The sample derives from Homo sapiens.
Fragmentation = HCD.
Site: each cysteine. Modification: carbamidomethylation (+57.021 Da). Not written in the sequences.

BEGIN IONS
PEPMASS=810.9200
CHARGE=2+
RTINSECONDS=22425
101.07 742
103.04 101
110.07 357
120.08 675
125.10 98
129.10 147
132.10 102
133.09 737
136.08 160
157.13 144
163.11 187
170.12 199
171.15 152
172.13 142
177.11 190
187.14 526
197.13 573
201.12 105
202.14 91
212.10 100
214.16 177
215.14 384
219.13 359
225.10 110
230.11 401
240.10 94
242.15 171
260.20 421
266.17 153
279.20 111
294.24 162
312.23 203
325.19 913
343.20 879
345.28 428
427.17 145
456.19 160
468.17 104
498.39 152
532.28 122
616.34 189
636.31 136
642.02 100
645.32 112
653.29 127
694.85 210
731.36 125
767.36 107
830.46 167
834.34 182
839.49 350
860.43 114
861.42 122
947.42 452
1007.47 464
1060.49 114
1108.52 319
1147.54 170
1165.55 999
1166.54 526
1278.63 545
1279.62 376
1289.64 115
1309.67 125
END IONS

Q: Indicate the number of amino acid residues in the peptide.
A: Number of residues: 14.

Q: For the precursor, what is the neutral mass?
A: The expression (m/z − 1.00728) × 2 evaluates to 1619.825 Da.

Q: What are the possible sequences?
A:
1. LTQLGTFEDHFLSL	99%

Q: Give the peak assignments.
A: 101.07 [immonium Q], 110.07 [immonium H], 120.08 [immonium F], 132.10 [y1], 187.14 [a2], 197.13 [b2-H2O], 201.12 [y2-H2O], 212.10 [int. TQ-H2O], 214.16 [int. QL-CO], 215.14 [b2], 219.13 [y2], 230.11 [int. TQ], 242.15 [int. QL], 325.19 [b3-H2O], 343.20 [b3], 616.34 [y5], 636.31 [b11-H2O^2], 645.32 [b11^2], 694.85 [y12-H2O^2], 731.36 [y6], 860.43 [y7], 1007.47 [y8], 1108.52 [y9], 1147.54 [y10-H2O], 1165.55 [y10], 1278.63 [y11], 1289.64 [b11]